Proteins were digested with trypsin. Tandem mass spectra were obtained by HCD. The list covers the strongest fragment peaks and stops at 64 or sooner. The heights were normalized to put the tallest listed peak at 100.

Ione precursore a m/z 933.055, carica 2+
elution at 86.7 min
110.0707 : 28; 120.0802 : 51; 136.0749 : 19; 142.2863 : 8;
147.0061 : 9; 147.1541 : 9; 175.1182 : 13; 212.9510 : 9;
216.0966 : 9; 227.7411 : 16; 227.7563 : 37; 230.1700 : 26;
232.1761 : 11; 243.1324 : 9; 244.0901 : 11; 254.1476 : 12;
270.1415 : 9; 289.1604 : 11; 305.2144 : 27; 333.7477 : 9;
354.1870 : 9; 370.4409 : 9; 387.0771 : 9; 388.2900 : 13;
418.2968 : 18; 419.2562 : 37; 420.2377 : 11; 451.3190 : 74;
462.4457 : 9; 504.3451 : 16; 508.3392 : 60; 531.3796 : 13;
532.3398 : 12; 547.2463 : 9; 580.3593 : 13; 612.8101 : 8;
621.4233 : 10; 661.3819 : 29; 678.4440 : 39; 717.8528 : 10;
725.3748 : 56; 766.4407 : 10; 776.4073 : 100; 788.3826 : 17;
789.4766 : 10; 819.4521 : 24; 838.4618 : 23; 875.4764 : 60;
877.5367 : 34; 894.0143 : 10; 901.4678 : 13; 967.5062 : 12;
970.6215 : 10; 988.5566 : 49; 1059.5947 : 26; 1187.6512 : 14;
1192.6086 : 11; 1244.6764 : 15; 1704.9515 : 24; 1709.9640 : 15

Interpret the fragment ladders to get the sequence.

With a charge of 2+, the precursor at m/z 933.055 amounts to 1864.095 Da as a neutral molecule.

y fragments, read from the C-terminus, starting with one water and one proton (19.018):
y1 451.3190: +432.3012 = K(+304.21)
y2 508.3392: +57.0202 = G
y3 621.4233: +113.0841 = L/I
y4 678.4440: +57.0207 = G
y6 877.5367: +199.0927 = a gap that could be A + Q
What is left from the last y ion to MH+: 987.57 = residues left unassigned

The b series goes from the N-terminus, and its starting value is a proton (1.007):
b1 419.2562: +418.2489 = N with the terminal +304.21
b2 532.3398: +113.0836 = L/I
b3 661.3819: +129.0421 = E
b4 776.4073: +115.0254 = D
b5 875.4764: +99.0691 = V
b6 988.5566: +113.0802 = L/I
b7 1059.5947: +71.0381 = A
b8 1187.6512: +128.0565 = Q
b9 1244.6764: +57.0252 = G
Interval from the last b ion to the full peptide (MH+ less H2O): 602.42 = residues left unassigned

The match is (tmtpro)-NIEDVIAQGIGK(tmtpro) (calculated mass 1864.092 Da). The mass differences alone cannot distinguish L from I.

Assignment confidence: 99%
Assignments:
y1 451.3190
y2 508.3392
y3 621.4233
y4 678.4440
y6 877.5367
b1 419.2562
b2 532.3398
b3 661.3819
b4 776.4073
b5 875.4764
b6 988.5566
b7 1059.5947
b8 1187.6512
b9 1244.6764
y5-NH3 789.4766
a2 504.3451
int(IE) 243.1324
cleaved tag 305.2144